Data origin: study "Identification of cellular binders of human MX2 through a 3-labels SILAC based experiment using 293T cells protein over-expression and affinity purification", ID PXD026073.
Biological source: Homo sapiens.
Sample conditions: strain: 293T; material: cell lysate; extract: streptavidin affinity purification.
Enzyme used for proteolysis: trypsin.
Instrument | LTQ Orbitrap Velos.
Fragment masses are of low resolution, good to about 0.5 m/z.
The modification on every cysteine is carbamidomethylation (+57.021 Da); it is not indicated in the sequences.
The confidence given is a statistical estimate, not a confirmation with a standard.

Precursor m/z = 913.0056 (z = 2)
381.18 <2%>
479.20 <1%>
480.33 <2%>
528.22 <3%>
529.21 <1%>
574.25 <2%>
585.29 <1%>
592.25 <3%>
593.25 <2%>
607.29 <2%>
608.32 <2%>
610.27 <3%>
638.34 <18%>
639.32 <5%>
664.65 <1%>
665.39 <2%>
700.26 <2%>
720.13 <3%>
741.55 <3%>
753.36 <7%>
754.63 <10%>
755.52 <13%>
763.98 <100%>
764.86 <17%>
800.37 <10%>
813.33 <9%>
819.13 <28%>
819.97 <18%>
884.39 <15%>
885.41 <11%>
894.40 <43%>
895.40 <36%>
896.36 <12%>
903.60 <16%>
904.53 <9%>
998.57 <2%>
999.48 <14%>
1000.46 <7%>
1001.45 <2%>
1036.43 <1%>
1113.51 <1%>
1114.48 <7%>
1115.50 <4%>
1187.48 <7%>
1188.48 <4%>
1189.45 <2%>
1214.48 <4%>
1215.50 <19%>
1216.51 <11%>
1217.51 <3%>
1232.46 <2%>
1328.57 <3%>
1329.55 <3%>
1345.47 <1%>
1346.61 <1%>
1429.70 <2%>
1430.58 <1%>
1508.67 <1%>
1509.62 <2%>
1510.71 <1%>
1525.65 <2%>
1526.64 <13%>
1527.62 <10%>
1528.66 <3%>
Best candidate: VAQPTITDNK(+4.03)DGTVTVR(+6.02) (confidence 99%)
Modifications: a SILAC label on K10 and a heavy SILAC label on R17
Calculated mass: 1823.9986 Da
Share of listed intensity explained: 46%
Bond coverage: 10 of 16
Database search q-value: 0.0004
Protein: Filamin-A (FLNA, P21333)
Protein positions: 1815-1831
Observed mass: 1823.997 Da
Labelled peaks:
| m/z | ion |
|---|---|
| 381.18 | y3 |
| 480.33 | y4 |
| 592.25 | b6-H2O |
| 610.27 | b6 |
| 638.34 | y6 |
| 639.32 | y6 isotope |
| 753.36 | y7 |
| 763.98 | y14(2+) |
| 885.41 | y8 |
| 999.48 | y9 |
| 1000.46 | y9 isotope |
| 1114.48 | y10 |
| 1115.50 | y10 isotope |
| 1187.48 | b11 |
| 1188.48 | b11 isotope |
| 1215.50 | y11 |
| 1216.51 | y11 isotope |
| 1429.70 | y13 |
| 1430.58 | y13 isotope |
| 1508.67 | y14-H2O |
| 1526.64 | y14 |
| 1527.62 | y14 isotope |